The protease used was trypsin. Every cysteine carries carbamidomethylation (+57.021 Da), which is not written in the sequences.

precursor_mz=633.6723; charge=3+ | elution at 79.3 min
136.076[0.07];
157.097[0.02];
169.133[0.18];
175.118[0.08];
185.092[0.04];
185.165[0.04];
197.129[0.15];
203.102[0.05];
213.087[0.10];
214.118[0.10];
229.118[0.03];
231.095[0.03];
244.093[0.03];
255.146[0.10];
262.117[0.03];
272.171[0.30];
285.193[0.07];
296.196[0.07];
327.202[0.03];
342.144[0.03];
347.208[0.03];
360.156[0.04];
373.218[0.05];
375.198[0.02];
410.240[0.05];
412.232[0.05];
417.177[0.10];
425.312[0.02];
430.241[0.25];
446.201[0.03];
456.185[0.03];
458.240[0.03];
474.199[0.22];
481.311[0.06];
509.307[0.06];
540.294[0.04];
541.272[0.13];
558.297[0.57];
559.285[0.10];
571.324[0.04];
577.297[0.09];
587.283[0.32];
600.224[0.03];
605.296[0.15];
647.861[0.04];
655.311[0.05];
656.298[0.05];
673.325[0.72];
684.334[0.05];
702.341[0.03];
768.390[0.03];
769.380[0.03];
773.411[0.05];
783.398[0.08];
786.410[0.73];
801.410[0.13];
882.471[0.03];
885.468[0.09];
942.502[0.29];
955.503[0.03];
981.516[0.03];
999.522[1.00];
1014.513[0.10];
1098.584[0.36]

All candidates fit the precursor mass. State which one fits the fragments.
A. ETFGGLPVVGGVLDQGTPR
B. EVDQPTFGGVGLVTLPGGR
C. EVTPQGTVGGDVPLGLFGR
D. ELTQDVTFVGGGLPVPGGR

A, namely ETFGGLPVVGGVLDQGTPR.

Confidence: 0.99
Peaks accounted for:
- internal VG, 157.097
- internal PV-CO, 169.133
- y1, 175.118
- internal PV, 197.129
- a2, 203.102
- b2-H2O, 213.087
- internal VGG, 214.118
- internal LD, 229.118
- b2, 231.095
- internal DQ, 244.093
- y2-NH3, 255.146
- internal FGG, 262.117
- y2, 272.171
- internal PVV, 296.196
- internal GGVL, 327.202
- b3-H2O, 360.156
- y3, 373.218
- internal PVVGG, 410.240
- y4-H2O, 412.232
- b4-H2O, 417.177
- y4, 430.241
- b5-H2O, 474.199
- internal PVVGGV, 509.307
- y5-H2O, 540.294
- y5-NH3, 541.272
- y5, 558.297
- a6, 577.297
- b6-H2O, 587.283
- b6, 605.296
- y13(2+), 647.861
- y6-H2O, 655.311
- y6-NH3, 656.298
- y6, 673.325
- b7-H2O, 684.334
- b7, 702.341
- y7-H2O, 768.390
- y7-NH3, 769.380
- b8-H2O, 783.398
- y7, 786.410
- b8, 801.410
- b9-H2O, 882.471
- y8, 885.468
- y9, 942.502
- y10-H2O, 981.516
- y10, 999.522
- b11, 1014.513
- y11, 1098.584